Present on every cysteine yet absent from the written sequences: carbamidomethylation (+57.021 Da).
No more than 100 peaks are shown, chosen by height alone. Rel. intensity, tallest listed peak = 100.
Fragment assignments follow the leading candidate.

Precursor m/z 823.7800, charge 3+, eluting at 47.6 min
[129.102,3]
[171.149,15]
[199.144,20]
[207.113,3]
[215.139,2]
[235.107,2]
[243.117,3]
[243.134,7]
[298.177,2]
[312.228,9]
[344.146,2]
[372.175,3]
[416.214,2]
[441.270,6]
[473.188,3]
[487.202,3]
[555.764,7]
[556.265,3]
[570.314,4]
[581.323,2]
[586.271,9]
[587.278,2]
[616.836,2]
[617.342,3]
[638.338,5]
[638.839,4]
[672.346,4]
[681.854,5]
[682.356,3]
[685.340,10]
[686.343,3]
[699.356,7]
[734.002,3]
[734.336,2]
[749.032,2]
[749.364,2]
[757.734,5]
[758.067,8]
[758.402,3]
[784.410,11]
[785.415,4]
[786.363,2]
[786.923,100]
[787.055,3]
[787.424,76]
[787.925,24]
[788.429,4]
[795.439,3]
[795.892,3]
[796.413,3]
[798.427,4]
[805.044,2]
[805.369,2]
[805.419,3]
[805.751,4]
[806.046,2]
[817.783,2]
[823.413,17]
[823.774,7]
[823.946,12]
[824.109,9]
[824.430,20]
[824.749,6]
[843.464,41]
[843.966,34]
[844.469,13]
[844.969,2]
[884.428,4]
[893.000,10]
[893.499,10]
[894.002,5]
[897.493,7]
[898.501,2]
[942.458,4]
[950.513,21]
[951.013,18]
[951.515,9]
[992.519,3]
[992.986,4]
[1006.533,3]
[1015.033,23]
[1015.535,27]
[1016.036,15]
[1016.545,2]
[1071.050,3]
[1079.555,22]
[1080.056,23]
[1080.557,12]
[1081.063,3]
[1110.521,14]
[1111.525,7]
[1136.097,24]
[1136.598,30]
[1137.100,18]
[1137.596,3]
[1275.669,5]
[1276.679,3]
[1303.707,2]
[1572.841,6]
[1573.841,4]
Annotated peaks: 416.214 -> y4, 992.519 -> y9, 1275.669 -> y12, 638.338 -> y12 2+, 681.854 -> y13 2+, 1572.841 -> y15, 786.923 -> y15 2+, 843.464 -> y16 2+, 893.000 -> y17 2+, 950.513 -> y18 2+, 1015.033 -> y19 2+, 1079.555 -> y20 2+, 1136.097 -> y21 2+, 757.734 -> y21 3+, 199.144 -> b2, 312.228 -> b3, 441.270 -> b4, 570.314 -> b5, 685.340 -> b6, 784.410 -> b7, 897.493 -> b8, 129.102 -> y1-H2O, 1071.050 -> y20-NH3 2+, 171.149 -> a2, 817.783 -> p-H2O 3+, 823.774 -> p 3+, 215.139 -> LE-CO internal, 243.134 -> LE internal, 298.177 -> PLS internal, 344.146 -> EDV internal, 372.175 -> LEE internal, 473.188 -> EEDV internal, 487.202 -> LEED internal, 638.839 -> y12 2+ isotope, 682.356 -> y13 2+ isotope, 686.343 -> b6 isotope, 758.067 -> y21 3+ isotope, 758.402 -> y21 3+ 2nd isotope, 785.415 -> b7 isotope, 787.424 -> y15 2+ isotope, 787.925 -> y15 2+ 2nd isotope, 788.429 -> y15 2+ 3rd isotope, 824.109 -> p 3+ isotope, 843.966 -> y16 2+ isotope, 844.469 -> y16 2+ 2nd isotope, 844.969 -> y16 2+ 3rd isotope, 893.499 -> y17 2+ isotope, 894.002 -> y17 2+ 2nd isotope, 898.501 -> b8 isotope, 951.013 -> y18 2+ isotope, 951.515 -> y18 2+ 2nd isotope, 1015.535 -> y19 2+ isotope, 1016.036 -> y19 2+ 2nd isotope, 1016.545 -> y19 2+ 3rd isotope, 1080.056 -> y20 2+ isotope, 1080.557 -> y20 2+ 2nd isotope, 1081.063 -> y20 2+ 3rd isotope, 1136.598 -> y21 2+ isotope, 1137.100 -> y21 2+ 2nd isotope, 1137.596 -> y21 2+ 3rd isotope, 1276.679 -> y12 isotope, 1573.841 -> y15 isotope
Peptide: VVLEEDVIPLSPSVGYSLRPGDK, 0.99
Calculated mass: 2468.3163 Da
Precursor mass error: +0.8 ppm
Backbone bonds with an ion: 11 of 22
Measured neutral mass: 2468.318 Da
Order not fixed by the main ion series: P9-L10, P12-V14, G15-R19, P20-K23

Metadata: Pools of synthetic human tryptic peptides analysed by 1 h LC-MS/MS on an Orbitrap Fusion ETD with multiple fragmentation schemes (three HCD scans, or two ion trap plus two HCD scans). Conditions of this sample: run type: standard. Precursor fragmentation: HCD. These are synthetic peptides, not a digest.